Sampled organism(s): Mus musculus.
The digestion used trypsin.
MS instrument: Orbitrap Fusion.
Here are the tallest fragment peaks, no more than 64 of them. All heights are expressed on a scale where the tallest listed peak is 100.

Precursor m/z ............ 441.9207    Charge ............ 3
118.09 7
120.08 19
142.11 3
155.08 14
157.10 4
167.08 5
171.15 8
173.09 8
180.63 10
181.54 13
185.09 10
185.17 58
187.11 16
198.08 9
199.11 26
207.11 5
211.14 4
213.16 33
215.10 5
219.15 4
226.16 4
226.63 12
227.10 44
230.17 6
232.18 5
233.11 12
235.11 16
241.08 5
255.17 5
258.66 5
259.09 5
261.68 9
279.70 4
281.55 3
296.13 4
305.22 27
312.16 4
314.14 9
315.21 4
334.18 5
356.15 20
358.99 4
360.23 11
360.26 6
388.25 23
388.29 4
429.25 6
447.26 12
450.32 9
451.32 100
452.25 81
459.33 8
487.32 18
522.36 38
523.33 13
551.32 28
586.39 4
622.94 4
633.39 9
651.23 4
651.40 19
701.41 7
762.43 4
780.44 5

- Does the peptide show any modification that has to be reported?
  Yes - a TMTpro tag on K9.

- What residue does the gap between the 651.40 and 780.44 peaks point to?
  The gap equals 129.04 and corresponds to glutamate (E), which has a residue mass of 129.04.

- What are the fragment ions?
  imm(F) 120.08
a2 185.17
b2 213.16
y1++ 226.16
y2++ 261.68
internal SPE-H2O 296.13
intact tag 305.22
internal SPE 314.14
internal VFS 334.18
internal PEE 356.15
b3 360.23
b4-H2O 429.25
b4 447.26
y1 451.32
y2 522.36
y3-H2O 633.39
y3 651.40
y4-H2O 762.43
y4 780.44

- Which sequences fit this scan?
  - IVFSPEEAK[+304.2071] 0.99

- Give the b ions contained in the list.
  b2, b3 and b4.

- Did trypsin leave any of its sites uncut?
  No, none.

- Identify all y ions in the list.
  y1, y2, y3 and y4.

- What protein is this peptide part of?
  Succinate--CoA ligase [ADP-forming] subunit beta, mitochondrial (Sucla2, Q9Z2I9), residues 121 to 129.